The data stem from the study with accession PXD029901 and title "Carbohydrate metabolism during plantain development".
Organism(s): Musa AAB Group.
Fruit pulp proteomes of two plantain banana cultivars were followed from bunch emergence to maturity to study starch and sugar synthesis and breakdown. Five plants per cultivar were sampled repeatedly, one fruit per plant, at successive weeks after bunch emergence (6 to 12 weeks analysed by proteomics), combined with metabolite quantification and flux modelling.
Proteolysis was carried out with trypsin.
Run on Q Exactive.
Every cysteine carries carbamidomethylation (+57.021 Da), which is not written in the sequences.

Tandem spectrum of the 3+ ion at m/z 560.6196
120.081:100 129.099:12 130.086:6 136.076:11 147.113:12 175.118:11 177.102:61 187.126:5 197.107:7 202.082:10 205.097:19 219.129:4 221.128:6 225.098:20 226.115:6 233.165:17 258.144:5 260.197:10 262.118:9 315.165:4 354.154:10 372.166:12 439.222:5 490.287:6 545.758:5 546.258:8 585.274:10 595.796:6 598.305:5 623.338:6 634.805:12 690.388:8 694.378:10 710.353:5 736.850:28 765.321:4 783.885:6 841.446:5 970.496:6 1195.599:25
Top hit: IFSHPQEFGFTELK
Posterior probability: 99%
Modifications: none
Molecular formula: C80H114N18O22
Precursor error: +0.9 ppm
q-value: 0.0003
Fragment assignments:
120.081 → imm F
130.086 → y1-NH3+
147.113 → y1+
177.102 → int(FG-CO)
205.097 → int(FG)
225.098 → int(SH)
233.165 → a2+
260.197 → y2+
354.154 → int(FSH-H2O)
372.166 → int(FSH)
490.287 → y4+
598.305 → y10++
694.378 → y6+
783.885 → y13++
841.446 → y7+
970.496 → y8+
1195.599 → y10+